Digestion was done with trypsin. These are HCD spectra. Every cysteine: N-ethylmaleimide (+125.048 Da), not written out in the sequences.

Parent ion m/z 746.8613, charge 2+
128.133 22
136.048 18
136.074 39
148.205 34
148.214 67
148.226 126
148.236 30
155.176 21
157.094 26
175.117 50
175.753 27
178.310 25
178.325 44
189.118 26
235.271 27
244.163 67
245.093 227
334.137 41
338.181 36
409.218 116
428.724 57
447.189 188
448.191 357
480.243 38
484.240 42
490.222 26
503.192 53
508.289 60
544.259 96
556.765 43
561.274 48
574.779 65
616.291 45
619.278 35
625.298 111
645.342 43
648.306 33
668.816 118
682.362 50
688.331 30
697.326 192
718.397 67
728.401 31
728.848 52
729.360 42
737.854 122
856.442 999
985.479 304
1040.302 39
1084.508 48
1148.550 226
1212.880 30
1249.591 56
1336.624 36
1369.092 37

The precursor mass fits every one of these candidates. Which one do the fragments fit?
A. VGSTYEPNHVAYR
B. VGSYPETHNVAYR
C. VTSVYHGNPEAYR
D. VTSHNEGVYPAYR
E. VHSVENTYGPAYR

A
In terms of matched b and y ions, the counts are 17 for A, 11 for B, 5 for C, 5 for D and 5 for E.

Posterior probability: 0.99
Annotated peaks: 856.442: y7 | 985.479: y8 | 1148.550: y9 | 697.326: y12++ | 737.854: parent-H2O++ | 668.816: y11++ | 409.218: y3 | 625.298: y10++ | 574.779: y9++ | 508.289: y4 | 428.724: y7++ | 1249.591: y10 | 175.117: y1 | 1084.508: b10 | 616.291: y10-H2O++ | 645.342: y5 | 484.240: y8-H2O++ | 136.074: immonium Y | 338.181: y2 | 1336.624: y11 | 619.278: b6-H2O | 688.331: y12-H2O++ | 490.222: b5-H2O | 157.094: b2